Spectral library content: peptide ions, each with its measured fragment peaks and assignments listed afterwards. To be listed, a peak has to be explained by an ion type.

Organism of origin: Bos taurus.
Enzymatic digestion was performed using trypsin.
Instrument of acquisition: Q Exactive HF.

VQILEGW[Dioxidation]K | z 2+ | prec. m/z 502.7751
72.08(100) = immonium V;
86.10(65) = immonium L/I;
228.13(59) = b2;
777.41(31) = y6;
422.20(23) = y3;
664.33(23) = y5;
211.11(18) = b2-NH3;
551.25(14) = y4;
129.10(10) = y1-H2O;
444.24(9) = y7-H2O++;
533.24(7) = y4-H2O;
84.08(7) = immonium K-NH3;
341.22(7) = b3;
147.11(7) = y1;
888.45(5) = y7-NH3;
493.77(5) = parent-H2O++;
84.04(5) = immonium E-H2O;
365.18(4) = y2;
200.14(4) = a2;
243.13(4) = int LE
Estimated confidence: 0.90

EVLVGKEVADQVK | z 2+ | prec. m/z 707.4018
973.53(100) = y9;
229.12(91) = b2;
342.20(69) = b3;
201.12(51) = a2;
593.35(47) = y11++;
1072.60(46) = y10;
698.39(38) = parent-H2O++;
129.10(36) = y1-H2O;
536.80(31) = y10++;
147.11(30) = y1;
788.41(29) = y7;
560.30(22) = y5;
324.19(22) = b3-H2O;
659.37(19) = y6;
130.09(19) = y1-NH3;
246.18(17) = y2;
186.12(16) = int GK;
185.16(15) = int VL-CO;
374.24(13) = y3;
487.27(12) = y9++;
1185.69(12) = y11;
916.51(11) = y8;
770.40(10) = y7-H2O;
489.26(10) = y4;
213.16(8) = int VL
Estimated confidence: 0.99

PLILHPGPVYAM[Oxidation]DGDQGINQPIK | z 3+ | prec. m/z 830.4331
357.25(100) = y3;
183.15(91) = a2;
769.46(89) = y7;
574.37(74) = b5;
599.35(71) = y5;
1184.57(66) = y11;
1158.66(62) = b11;
211.14(57) = b2;
1069.55(55) = y10;
1087.63(47) = b10;
924.57(43) = b9;
358.13(40) = int GDQG;
462.79(40) = b9++;
324.23(36) = b3
Estimated confidence: 0.99

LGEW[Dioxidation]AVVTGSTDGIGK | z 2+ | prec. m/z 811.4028
934.48(100) = y10;
835.41(89) = y9;
734.37(39) = y8;
374.24(39) = y4;
1033.54(38) = y11;
204.13(33) = y2;
129.10(24) = y1-H2O;
300.16(22) = b3;
405.14(22) = int GEW[Dioxidation];
1104.58(21) = y12;
660.34(21) = a6;
171.11(21) = b2;
688.33(19) = b6;
476.18(18) = int GEW[Dioxidation]A;
561.27(17) = a5;
518.22(16) = b4;
389.18(15) = int W[Dioxidation]AV;
817.41(14) = y9-H2O;
290.11(14) = int W[Dioxidation]A;
589.26(13) = b5;
677.35(13) = y7;
147.11(12) = y1
Estimated confidence: 0.90